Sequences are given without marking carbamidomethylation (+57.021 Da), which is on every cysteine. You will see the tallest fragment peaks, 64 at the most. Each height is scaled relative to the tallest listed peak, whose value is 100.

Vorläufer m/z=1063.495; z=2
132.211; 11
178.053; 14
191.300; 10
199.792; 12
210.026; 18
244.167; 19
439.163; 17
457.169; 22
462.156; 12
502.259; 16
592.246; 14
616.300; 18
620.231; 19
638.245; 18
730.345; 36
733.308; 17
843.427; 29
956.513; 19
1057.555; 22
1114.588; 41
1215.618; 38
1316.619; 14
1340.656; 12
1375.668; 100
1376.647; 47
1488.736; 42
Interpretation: SADGGSYICTGTLLNNGNSPK
Conf.: confident, 99%
Close rivals: n/a
Modifications: only the fixed ones
Chemical formula: C87H140N26O34S
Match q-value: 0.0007
Observed mass: 2124.975 Da
Specificity: one end was not made by the enzyme
Peak annotations:
- y2, 244.167
- y5, 502.259
- y6, 616.300
- y7, 730.345
- y8, 843.427
- y9, 956.513
- y10, 1057.555
- y11, 1114.588
- y12, 1215.618
- y13, 1375.668
- y14, 1488.736
- b7, 638.245
- b6-H2O, 457.169
- b7-H2O, 620.231
- b8-H2O, 733.308

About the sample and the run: Proteolysis: trypsin. The fragmentation method was HCD, and the measurements were made on Q Exactive.